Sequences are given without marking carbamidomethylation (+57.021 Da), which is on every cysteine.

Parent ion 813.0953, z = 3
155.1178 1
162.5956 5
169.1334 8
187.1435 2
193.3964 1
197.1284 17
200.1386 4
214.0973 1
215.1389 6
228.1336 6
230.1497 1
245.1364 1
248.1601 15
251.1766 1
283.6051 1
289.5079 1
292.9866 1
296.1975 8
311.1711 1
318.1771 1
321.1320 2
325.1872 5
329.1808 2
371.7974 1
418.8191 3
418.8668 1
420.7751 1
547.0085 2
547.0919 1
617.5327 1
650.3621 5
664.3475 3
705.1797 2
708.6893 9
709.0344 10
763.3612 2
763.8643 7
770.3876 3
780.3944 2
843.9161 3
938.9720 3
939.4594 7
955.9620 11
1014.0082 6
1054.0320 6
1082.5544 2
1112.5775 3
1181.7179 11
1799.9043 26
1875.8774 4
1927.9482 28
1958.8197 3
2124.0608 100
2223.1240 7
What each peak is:
- 187.1435: a2+
- 197.1284: b2-H2O+
- 200.1386: int VQ-CO
- 215.1389: b2+
- 228.1336: int VQ
- 230.1497: y2-H2O+
- 248.1601: y2+
- 296.1975: b3-H2O+
- 311.1711: int TNL-H2O
- 325.1872: int PVQ
- 329.1808: int TNL
- 664.3475: y6+
- 955.9620: y16-NH3++
- 1014.0082: y17++
- 1054.0320: y18-NH3++
- 1082.5544: y9+
- 1799.9043: y15+
- 1927.9482: y16+
- 2124.0608: y18+
- 2223.1240: y19+
Peptide: ITVPVQNFTNLQFRDTSLDTK
Estimated probability: 0.90
Modifications: none; Monoisotopic mass: 2436.2649 Da; Error: -0.3 ppm; Share of listed intensity explained: 70%; Bonds covered: 8 of 20; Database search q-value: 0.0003; Measured neutral mass: 2436.264 Da

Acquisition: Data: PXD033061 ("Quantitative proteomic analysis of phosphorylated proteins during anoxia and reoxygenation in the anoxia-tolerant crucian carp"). Source species: Carassius carassius. Sample details: material: brain; extract: phosphopeptides (TiO2 enrichment). Protease for the digest: trypsin. For these measurements the instrument was Q Exactive.